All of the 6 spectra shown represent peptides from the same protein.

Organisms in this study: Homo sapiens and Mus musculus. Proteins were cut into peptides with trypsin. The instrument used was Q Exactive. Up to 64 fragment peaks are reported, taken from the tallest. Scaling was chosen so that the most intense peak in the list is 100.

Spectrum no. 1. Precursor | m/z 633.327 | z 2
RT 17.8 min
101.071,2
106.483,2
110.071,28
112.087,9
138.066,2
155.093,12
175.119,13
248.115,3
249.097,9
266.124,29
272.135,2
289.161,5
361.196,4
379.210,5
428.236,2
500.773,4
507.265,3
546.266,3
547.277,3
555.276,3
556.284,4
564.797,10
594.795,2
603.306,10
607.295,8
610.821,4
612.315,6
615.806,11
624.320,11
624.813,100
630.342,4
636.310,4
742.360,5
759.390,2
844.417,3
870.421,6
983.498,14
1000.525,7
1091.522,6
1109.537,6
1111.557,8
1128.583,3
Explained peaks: 624.813 = parent-NH3++, 266.124 = b(2), 110.071 = imm H, 983.498 = y(8)-NH3, 175.119 = y(1), 624.320 = parent-H2O++, 564.797 = y(9)++, 249.097 = b(2)-NH3, 112.087 = imm R-NH3, 1111.557 = y(9)-NH3, 1000.525 = y(8), 1091.522 = b(9), 870.421 = y(7)-NH3, 379.210 = b(3), 742.360 = y(6)-NH3, 289.161 = y(2), 630.342 = y(5), 361.196 = b(3)-H2O, 500.773 = y(8)++, 636.310 = b(5), 556.284 = y(9)-NH3++, 1128.583 = y(9), 507.265 = b(4), 248.115 = b(2)-H2O, 546.266 = b(9)++, 759.390 = y(6), 272.135 = y(2)-NH3, 101.071 = imm Q, 428.236 = y(3)-NH3
Call: HQLQEANRNR [99%]

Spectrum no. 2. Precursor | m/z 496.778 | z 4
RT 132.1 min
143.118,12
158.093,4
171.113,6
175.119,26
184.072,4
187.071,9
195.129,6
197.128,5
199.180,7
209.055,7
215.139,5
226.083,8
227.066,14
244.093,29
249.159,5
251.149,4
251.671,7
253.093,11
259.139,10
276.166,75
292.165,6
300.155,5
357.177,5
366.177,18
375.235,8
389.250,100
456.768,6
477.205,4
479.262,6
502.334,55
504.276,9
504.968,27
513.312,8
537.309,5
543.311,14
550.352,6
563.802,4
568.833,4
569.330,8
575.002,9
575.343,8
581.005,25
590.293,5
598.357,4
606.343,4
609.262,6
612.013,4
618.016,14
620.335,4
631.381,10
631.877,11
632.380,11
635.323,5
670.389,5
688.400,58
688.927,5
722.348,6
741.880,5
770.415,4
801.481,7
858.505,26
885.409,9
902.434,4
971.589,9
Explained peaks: 389.250 = y(3), 276.166 = y(2), 688.400 = y(6), 502.334 = y(4), 244.093 = b(2), 504.968 = y(13)+++, 858.505 = y(8), 175.119 = y(1), 581.005 = y(15)+++, 366.177 = internal LDH, 543.311 = y(14)+++, 227.066 = b(2)-NH3, 143.118 = internal IG-CO, 253.093 = internal DH, 632.380 = y(11)++ iso1, 631.877 = y(11)++, 259.139 = y(2)-NH3, 631.381 = y(5), 187.071 = internal GE, 971.589 = y(9), 885.409 = b(7), 226.083 = b(2)-H2O, 251.671 = y(4)++, 801.481 = y(7), 722.348 = b(6), 195.129 = y(3)++, 171.113 = internal IG, 479.262 = internal LDHI, 292.165 = internal YK, 609.262 = b(5), 670.389 = y(6)-H2O, 300.155 = internal IGE, 215.139 = internal IT, 741.880 = b(13)++, 357.177 = b(3), 197.128 = internal IT-H2O, 251.149 = internal HI, 563.802 = b(9)++, 158.093 = y(1)-NH3
Call: DQLDHIYKIGIGELITR [99%]

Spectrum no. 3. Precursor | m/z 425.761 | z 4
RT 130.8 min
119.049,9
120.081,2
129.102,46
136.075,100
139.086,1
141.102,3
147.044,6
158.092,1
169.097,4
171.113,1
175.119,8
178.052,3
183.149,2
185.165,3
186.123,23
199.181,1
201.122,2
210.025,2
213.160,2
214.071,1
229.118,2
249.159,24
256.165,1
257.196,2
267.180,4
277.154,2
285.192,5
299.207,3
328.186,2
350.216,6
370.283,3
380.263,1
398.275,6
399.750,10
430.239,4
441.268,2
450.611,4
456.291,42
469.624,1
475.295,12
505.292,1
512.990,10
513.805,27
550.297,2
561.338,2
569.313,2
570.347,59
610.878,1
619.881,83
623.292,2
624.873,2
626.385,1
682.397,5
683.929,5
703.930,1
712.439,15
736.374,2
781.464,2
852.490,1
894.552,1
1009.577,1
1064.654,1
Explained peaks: 136.075 = imm Y, 619.881 = y(11)++, 570.347 = y(10)++, 456.291 = y(8)++, 513.805 = y(9)++, 249.159 = a(2), 186.123 = internal GK, 712.439 = y(13)++, 475.295 = y(13)+++, 512.990 = y(14)+++, 399.750 = y(7)++, 175.119 = y(1), 398.275 = internal LGKV, 350.216 = y(6)++, 285.192 = internal GKV, 682.397 = y(6)-NH3, 683.929 = y(12)++, 430.239 = y(4), 169.097 = internal PA, 185.165 = internal VL-CO, 141.102 = internal PA-CO, 299.207 = internal LGK, 781.464 = y(7)-NH3, 201.122 = internal LD-CO, 277.154 = b(2), 441.268 = internal VLDL, 569.313 = y(5)-NH3, 213.160 = internal VL, 229.118 = internal LD, 328.186 = internal VLD, 561.338 = b(5), 1009.577 = y(9)-NH3, 703.930 = y(13)-NH3++, 171.113 = internal LG, 505.292 = y(9)-NH3++, 158.092 = y(1)-NH3, 610.878 = y(11)-H2O++, 894.552 = y(8)-NH3
Call: YLGKVLDLVLRSPAR [99%]

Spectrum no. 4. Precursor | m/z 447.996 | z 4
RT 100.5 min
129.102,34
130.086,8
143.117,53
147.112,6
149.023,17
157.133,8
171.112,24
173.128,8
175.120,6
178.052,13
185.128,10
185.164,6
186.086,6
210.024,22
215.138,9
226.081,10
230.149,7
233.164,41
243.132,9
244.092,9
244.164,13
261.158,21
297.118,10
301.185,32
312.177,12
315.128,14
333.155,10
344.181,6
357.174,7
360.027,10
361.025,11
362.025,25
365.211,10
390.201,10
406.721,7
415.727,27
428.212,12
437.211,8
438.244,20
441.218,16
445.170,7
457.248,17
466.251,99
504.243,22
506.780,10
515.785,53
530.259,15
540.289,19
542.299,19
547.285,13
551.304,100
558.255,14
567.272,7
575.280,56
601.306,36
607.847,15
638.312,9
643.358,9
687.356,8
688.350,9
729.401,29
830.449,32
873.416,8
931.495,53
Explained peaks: 551.304 = y(10)++, 466.251 = y(8)++, 575.280 = b(5), 515.785 = y(9)++, 931.495 = y(8), 143.117 = internal AV-CO, 233.164 = a(2), 601.306 = y(5), 129.102 = y(1)-H2O, 830.449 = y(7), 301.185 = y(3), 729.401 = y(6), 415.727 = y(7)++, 171.112 = internal AV, 504.243 = b(4), 261.158 = b(2), 438.244 = y(4), 542.299 = y(10)-H2O++, 457.248 = y(8)-H2O++, 607.847 = y(11)++, 315.128 = internal ENA, 558.255 = b(5)-NH3, 547.285 = a(5), 244.164 = y(2), 428.212 = internal LENA, 506.780 = y(9)-H2O++, 297.118 = internal ENA-H2O, 185.128 = internal AL, 226.081 = internal EN-H2O, 390.201 = b(3), 244.092 = internal EN, 243.132 = internal LE, 643.358 = y(12)++, 215.138 = internal LE-CO, 130.086 = y(1)-NH3, 157.133 = internal AL-CO, 406.721 = y(7)-H2O++, 357.174 = internal LEN, 230.149 = internal TK, 147.112 = y(1), 186.086 = internal NA
Call: FLENALAVTTKYHGPK [99%]

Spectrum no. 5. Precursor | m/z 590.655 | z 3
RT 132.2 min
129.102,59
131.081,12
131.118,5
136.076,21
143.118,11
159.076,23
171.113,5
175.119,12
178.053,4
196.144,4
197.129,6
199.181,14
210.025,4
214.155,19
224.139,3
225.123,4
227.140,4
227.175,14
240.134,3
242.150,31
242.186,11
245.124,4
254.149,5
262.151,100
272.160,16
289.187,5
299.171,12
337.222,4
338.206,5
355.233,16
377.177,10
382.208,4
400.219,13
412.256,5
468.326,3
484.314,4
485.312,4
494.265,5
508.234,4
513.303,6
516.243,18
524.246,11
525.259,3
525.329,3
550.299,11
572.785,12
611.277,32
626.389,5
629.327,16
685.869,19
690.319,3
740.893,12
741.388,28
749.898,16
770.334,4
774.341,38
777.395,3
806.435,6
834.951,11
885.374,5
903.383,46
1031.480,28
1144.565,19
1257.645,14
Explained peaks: 262.151 = y(2), 903.383 = y(7), 774.341 = y(6), 611.277 = y(5), 242.150 = internal IQ, 1031.480 = y(8), 741.388 = y(12)-NH3++, 159.076 = b(2), 136.076 = imm Y, 1144.565 = y(9), 214.155 = internal IQ-CO, 685.869 = y(11)++, 516.243 = y(8)++, 749.898 = y(12)++, 355.233 = internal IQI, 272.160 = b(3), 629.327 = y(10)++, 227.175 = internal IL, 199.181 = internal IL-CO, 1257.645 = y(10), 400.219 = b(4), 299.171 = internal GIQ, 175.119 = y(1), 572.785 = y(9)++, 131.081 = a(2), 740.893 = y(12)-H2O++, 834.951 = y(14)++, 242.186 = internal LK, 143.118 = internal GI-CO, 524.246 = y(4), 377.177 = y(3), 513.303 = b(5), 806.435 = y(13)++, 412.256 = internal GIQI, 171.113 = internal GI, 254.149 = b(3)-H2O, 885.374 = y(7)-H2O, 626.389 = b(6), 382.208 = b(4)-H2O, 484.314 = internal LLKE, 245.124 = y(2)-NH3
Call: TGIQILLKEYSFDSR [99%]

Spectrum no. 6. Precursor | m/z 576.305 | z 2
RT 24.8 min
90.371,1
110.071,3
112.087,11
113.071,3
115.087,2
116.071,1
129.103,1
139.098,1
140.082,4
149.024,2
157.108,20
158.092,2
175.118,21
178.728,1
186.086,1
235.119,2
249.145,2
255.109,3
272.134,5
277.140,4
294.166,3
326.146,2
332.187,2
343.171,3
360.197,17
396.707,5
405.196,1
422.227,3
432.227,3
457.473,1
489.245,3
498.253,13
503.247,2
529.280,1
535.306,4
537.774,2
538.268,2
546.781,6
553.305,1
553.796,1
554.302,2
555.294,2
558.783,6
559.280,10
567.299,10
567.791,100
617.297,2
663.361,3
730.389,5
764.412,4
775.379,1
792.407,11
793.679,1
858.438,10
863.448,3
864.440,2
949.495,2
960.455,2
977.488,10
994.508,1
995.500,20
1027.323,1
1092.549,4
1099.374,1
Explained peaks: 567.791 = parent-NH3++, 175.118 = y(1), 157.108 = y(1)-H2O, 995.500 = y(8), 360.197 = y(3), 498.253 = y(8)++, 112.087 = imm R-NH3, 792.407 = b(6), 977.488 = b(8), 567.299 = parent-H2O++, 858.438 = y(7), 272.134 = y(2)-NH3, 730.389 = y(6), 396.707 = b(6)++, 277.140 = b(2)-NH3, 535.306 = b(4), 764.412 = a(6), 294.166 = b(2), 863.448 = b(7), 110.071 = imm H, 432.227 = b(7)++, 663.361 = b(5), 489.245 = y(4), 422.227 = b(3), 343.171 = y(3)-NH3, 332.187 = b(5)++, 158.092 = y(1)-NH3, 949.495 = a(8), 960.455 = b(8)-NH3, 617.297 = y(5), 405.196 = b(3)-NH3, 775.379 = b(6)-NH3, 186.086 = internal AN
Call: RHQLQEANR [99%]

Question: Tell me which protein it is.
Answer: Clustered mitochondria protein homolog (Cluh, Q5SW19, Mus musculus).

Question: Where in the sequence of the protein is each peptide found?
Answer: YLGKVLDLVLRSPAR (790-804), DQLDHIYKIGIGELITR (805-821), TGIQILLKEYSFDSR (939-953), FLENALAVTTKYHGPK (1128-1143), RHQLQEANR (1265-1273), HQLQEANRNR (1266-1275).

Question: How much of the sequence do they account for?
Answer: Residues covered: 74; residues in the protein: 1315; coverage: 6%.